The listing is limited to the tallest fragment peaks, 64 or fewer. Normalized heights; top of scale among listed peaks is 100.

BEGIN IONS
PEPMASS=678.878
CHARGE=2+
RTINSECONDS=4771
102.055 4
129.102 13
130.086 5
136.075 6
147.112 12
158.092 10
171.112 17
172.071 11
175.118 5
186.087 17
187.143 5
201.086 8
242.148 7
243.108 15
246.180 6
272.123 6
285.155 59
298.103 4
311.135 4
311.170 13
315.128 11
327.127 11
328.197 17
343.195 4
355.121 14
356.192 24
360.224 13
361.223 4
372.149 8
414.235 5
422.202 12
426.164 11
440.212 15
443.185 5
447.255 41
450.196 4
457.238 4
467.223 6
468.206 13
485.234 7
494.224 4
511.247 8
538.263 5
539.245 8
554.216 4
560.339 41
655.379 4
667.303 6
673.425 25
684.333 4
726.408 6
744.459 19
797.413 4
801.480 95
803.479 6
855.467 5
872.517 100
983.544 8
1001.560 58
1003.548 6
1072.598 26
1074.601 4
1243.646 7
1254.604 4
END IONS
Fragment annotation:
| m/z | ion |
|---|---|
| 147.112 | y1+ |
| 246.180 | y2+ |
| 360.224 | y3+ |
| 447.255 | y4+ |
| 560.339 | y5+ |
| 673.425 | y6+ |
| 744.459 | y7+ |
| 801.480 | y8+ |
| 872.517 | y9+ |
| 1001.560 | y10+ |
| 1072.598 | y11+ |
| 171.112 | b2+ |
| 285.155 | b3+ |
| 356.192 | b4+ |
| 485.234 | b5+ |
| 684.333 | b8+ |
| 797.413 | b9+ |
| 129.102 | y1-H2O+ |
| 130.086 | y1-NH3+ |
| 343.195 | y3-NH3+ |
| 983.544 | y10-H2O+ |
| 467.223 | b5-H2O+ |
| 468.206 | b5-NH3+ |
| 538.263 | b6-H2O+ |
| 539.245 | b6-NH3+ |
| 667.303 | b8-NH3+ |
| 328.197 | a4+ |
| 457.238 | a5+ |
| 158.092 | int NA-CO |
| 172.071 | int GN |
| 186.087 | int NA |
| 201.086 | int AE |
| 242.148 | int GAI |
| 243.108 | int GNA |
| 272.123 | int AEA |
| 315.128 | int NAE |
| 372.149 | int GNAE |
| 414.235 | int LSNV |
| 102.055 | E immonium |
Peptide: LGNAEAGAILSNVK
Estimated confidence: almost certain
Modified residues: none
Theoretical neutral mass: 1355.7409 Da
Matched intensity: 81%
Backbone bonds with an ion: 12 of 13
Order not fixed by the main ion series: L1-G2

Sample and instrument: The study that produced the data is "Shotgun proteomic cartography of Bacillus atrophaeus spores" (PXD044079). organism=Bacillus atrophaeus ATCC 9372. Conditions of this sample: strain: ATCC 9372; material: spores; extract: SDS-PAGE single band, trypsin digest. For digestion, trypsin was used. Tandem mass spectra were obtained on Q Exactive HF.